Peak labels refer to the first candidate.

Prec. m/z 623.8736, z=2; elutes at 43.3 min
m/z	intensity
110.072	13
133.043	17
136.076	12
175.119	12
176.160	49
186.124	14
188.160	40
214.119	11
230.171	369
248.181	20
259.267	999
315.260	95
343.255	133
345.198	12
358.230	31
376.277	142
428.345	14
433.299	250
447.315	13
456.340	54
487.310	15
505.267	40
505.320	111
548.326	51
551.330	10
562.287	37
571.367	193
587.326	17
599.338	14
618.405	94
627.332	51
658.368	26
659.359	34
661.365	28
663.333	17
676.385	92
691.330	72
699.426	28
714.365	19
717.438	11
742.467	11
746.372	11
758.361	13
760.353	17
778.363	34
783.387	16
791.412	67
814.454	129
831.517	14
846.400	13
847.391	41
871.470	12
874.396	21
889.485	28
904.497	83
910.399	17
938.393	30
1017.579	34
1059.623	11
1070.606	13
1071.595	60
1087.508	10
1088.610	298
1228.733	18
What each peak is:
intact tag: 230.17
a1: 315.26
b1: 343.26
y1: 376.28
a2: 428.35
y2: 433.30
b2: 456.34
y3: 548.33
b3: 571.37
y4-H2O: 658.37
y4-NH3: 659.36
y4: 676.39
b4: 699.43
y5: 791.41
b5: 814.45
b6: 871.47
y6: 904.50
First choice: [TMT6plex]-LLDQDGK[TMT6plex] - very high
Mods: a TMT 6/10/11-plex tag on the N-terminus and a TMT 6/10/11-plex tag on K7
Chemical formula: C49[13C]8H97N11[15N]2O17
Theoretical neutral mass: 1245.7334 Da
Error: -0.6 ppm
Intensity explained: 42%
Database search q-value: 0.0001
Observed mass: 1245.733 Da
Residues whose order the peaks leave open: none

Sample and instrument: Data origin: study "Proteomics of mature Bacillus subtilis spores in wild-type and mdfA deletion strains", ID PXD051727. The material is from Bacillus subtilis PY79. Sample details: strain: PY79; material: mature spores; extract: high pH reversed-phase peptide fraction; fraction: 3. Digestion of the proteins employed trypsin. Tandem mass spectra were obtained on Orbitrap Fusion.